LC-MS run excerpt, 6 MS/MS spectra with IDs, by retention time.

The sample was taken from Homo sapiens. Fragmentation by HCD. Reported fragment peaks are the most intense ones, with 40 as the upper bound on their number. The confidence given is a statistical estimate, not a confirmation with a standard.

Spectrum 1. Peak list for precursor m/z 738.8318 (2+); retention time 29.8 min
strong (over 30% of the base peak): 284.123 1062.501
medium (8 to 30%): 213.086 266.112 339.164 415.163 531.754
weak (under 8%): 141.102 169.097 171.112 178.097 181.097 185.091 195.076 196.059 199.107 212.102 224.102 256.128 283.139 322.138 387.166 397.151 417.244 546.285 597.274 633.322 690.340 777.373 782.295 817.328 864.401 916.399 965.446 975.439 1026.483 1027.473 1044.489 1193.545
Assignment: N(+0.98)PAMPTSSGSEGNVK [confident]
Ions assigned: 141.102 = internal PA-CO, 169.097 = internal PA, 171.112 = internal PT-CO, 181.097 = internal PT-H2O, 185.091 = a2, 195.076 = b2-H2O, 196.059 = b2-NH3, 199.107 = internal PT, 213.086 = b2, 256.128 = a3, 266.112 = b3-H2O, 284.123 = b3, 387.166 = a4, 397.151 = b4-H2O, 415.163 = b4, 417.244 = y4, 531.754 = y11++, 546.285 = y5, 597.274 = y12++, 633.322 = y6, 690.340 = y7, 777.373 = y8, 864.401 = y9, 965.446 = y10, 1044.489 = y11-H2O, 1062.501 = y11, 1193.545 = y12

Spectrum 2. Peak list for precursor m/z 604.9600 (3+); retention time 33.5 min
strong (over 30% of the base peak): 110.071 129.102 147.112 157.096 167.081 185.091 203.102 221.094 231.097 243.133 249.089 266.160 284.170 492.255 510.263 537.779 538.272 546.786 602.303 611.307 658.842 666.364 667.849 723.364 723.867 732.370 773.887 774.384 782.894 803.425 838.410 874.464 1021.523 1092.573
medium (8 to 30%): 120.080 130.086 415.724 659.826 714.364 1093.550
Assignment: M(+15.99)TTELEAFAHRPEHK [confident]
Ions assigned: 110.071 = Imm-H, 120.080 = Imm-F, 129.102 = y1-H2O, 130.086 = y1-NH3, 147.112 = y1, 185.091 = b2-CH4SO, 203.102 = internal TT, 221.094 = a2, 231.097 = internal TE, 243.133 = internal EL, 249.089 = b2, 266.160 = y2-H2O, 284.170 = y2, 492.255 = y4-H2O, 510.263 = y4, 537.779 = y9-H2O++, 538.272 = y9-NH3++, 546.786 = y9++, 602.303 = y10-H2O++, 611.307 = y10++, 658.842 = y11-H2O++, 666.364 = y5, 667.849 = y11++, 723.364 = y12-H2O++, 723.867 = y12-H2O++ 13C, 732.370 = y12++, 773.887 = y13-H2O++, 774.384 = y13-NH3++, 782.894 = y13++, 803.425 = y6, 874.464 = y7, 1021.523 = y8, 1092.573 = y9

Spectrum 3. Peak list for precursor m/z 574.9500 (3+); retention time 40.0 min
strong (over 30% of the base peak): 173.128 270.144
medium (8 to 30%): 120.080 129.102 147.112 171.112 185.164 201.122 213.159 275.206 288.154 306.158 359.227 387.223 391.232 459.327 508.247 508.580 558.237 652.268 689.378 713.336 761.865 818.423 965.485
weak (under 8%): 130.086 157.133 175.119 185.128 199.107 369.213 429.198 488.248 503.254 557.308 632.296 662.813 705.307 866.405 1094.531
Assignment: SLPTTEEFEDDAIKK [confident]
Ions assigned: 120.080 = Imm-F, 129.102 = y1-H2O, 130.086 = y1-NH3, 147.112 = y1, 157.133 = internal AI-CO, 171.112 = internal PT-CO, 173.128 = a2, 185.128 = internal AI, 199.107 = internal PT, 201.122 = b2, 275.206 = y2, 429.198 = internal PTTE, 459.327 = y4, 508.247 = y13+++, 508.580 = y13+++ 13C, 558.237 = internal PTTEE, 662.813 = y11++, 689.378 = y6, 705.307 = internal PTTEEF, 713.336 = y12++, 761.865 = y13++, 818.423 = y7, 965.485 = y8, 1094.531 = y9

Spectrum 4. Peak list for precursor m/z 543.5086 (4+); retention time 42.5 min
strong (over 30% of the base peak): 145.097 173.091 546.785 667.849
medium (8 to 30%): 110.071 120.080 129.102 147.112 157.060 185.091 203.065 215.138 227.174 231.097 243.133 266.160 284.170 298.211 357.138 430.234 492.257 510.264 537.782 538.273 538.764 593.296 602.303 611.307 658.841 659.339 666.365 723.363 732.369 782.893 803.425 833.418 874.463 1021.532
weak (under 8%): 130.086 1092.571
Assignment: TASDMTTELEAFAHRPEHK [confident]
Ions assigned: 110.071 = Imm-H, 120.080 = Imm-F, 129.102 = y1-H2O, 130.086 = y1-NH3, 145.097 = a2, 147.112 = y1, 173.091 = b2, 203.065 = internal SD, 215.138 = internal EL-CO, 231.097 = internal TE, 243.133 = internal EL, 266.160 = y2-H2O, 284.170 = y2, 357.138 = b4-H2O, 492.257 = y4-H2O, 510.264 = y4, 537.782 = y9-H2O++, 538.273 = y9-NH3++, 546.785 = y9++, 602.303 = y10-H2O++, 611.307 = y10++, 658.841 = y11-H2O++, 659.339 = y11-NH3++, 666.365 = y5, 667.849 = y11++, 723.363 = y12-H2O++, 732.369 = y12++, 782.893 = y13++, 803.425 = y6, 833.418 = y14++, 874.463 = y7, 1021.532 = y8, 1092.571 = y9

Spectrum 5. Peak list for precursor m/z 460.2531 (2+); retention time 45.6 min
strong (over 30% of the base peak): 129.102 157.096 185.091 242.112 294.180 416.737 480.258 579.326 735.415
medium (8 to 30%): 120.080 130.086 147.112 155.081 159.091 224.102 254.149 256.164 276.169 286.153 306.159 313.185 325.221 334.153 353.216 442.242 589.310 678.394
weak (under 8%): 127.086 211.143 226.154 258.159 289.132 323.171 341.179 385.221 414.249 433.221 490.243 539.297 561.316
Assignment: SPGVVWFK [confident]
Ions assigned: 120.080 = Imm-F, 127.086 = internal PG-CO, 129.102 = y1-H2O, 130.086 = y1-NH3, 147.112 = y1, 155.081 = internal PG, 157.096 = a2, 159.091 = Imm-W, 185.091 = b2, 224.102 = b3-H2O, 242.112 = b3, 254.149 = internal PGV, 256.164 = internal GVV, 258.159 = internal VW-CO, 276.169 = y2-H2O, 286.153 = internal VW, 294.180 = y2, 306.159 = internal WF-CO, 313.185 = a4, 323.171 = b4-H2O, 334.153 = internal WF, 341.179 = b4, 353.216 = internal PGVV, 385.221 = internal VVW, 416.737 = y7++, 433.221 = internal VWF, 442.242 = internal GVVW, 480.258 = y3, 539.297 = internal PGVVW, 561.316 = y4-H2O, 579.326 = y4, 678.394 = y5, 735.415 = y6

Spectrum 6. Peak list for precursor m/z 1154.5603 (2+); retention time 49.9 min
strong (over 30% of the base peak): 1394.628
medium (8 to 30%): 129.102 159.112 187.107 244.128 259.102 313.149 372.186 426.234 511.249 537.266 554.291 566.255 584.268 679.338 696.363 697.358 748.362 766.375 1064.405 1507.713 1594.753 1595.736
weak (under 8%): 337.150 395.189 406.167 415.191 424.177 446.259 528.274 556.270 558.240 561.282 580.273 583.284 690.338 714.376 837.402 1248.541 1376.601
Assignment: SVGVSGNLSLPTTEEFEDDAIK [fairly confident]
Ions assigned: 129.102 = y1-H2O, 159.112 = a2, 187.107 = b2, 244.128 = b3, 259.102 = internal SGN, 372.186 = internal SGNL, 446.259 = y4, 558.240 = internal PTTEE, 561.282 = y5, 583.284 = b7-H2O, 584.268 = b7-NH3, 696.363 = b8-H2O, 714.376 = b8, 837.402 = y7, 1394.628 = y12, 1507.713 = y13, 1594.753 = y14